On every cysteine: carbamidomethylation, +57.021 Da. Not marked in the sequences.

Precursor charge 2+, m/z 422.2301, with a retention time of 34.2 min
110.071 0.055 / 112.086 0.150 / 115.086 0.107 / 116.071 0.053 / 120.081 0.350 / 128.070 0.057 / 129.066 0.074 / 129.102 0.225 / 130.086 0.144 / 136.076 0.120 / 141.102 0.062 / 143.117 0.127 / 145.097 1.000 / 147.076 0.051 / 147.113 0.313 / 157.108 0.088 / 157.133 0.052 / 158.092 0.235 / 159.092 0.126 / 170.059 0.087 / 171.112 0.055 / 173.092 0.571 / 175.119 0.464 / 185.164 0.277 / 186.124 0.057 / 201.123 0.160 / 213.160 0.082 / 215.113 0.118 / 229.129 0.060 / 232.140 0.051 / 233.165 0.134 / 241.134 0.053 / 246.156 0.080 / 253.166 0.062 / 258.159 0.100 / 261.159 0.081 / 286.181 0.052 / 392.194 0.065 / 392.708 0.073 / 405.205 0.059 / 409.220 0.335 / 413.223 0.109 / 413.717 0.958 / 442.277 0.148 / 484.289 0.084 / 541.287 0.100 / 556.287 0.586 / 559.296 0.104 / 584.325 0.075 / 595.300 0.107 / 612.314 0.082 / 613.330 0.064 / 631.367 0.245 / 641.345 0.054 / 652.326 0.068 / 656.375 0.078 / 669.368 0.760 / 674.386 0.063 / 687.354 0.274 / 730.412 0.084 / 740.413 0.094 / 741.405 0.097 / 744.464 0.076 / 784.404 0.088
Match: RQQQAGR
Est. probability: 98%
Alternatives: nothing close
Error: -1.7 ppm | Explained intensity: 27% | Bonds covered: 6 of 6 | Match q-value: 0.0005
Fragment matches: 175.119 -> y1, 232.140 -> y2, 559.296 -> y5, 687.354 -> y6, 413.223 -> b3, 541.287 -> b4, 612.314 -> b5, 157.108 -> y1-H2O, 158.092 -> y1-NH3, 215.113 -> y2-NH3, 595.300 -> b5-NH3, 652.326 -> b6-NH3, 584.325 -> a5, 413.717 -> p-NH3^2+, 112.086 -> imm R-NH3

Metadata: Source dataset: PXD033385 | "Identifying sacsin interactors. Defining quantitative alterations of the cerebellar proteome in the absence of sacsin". The study's record names Homo sapiens and Mus musculus. Experimental condition: strain: C57BL/6; material: cerebellum; genotype: Sacs knockout; extract: whole tissue lysate (8 M urea); method: Orbitrap Exploris 480. The proteins were cleaved with trypsin. Fragmentation mode: HCD.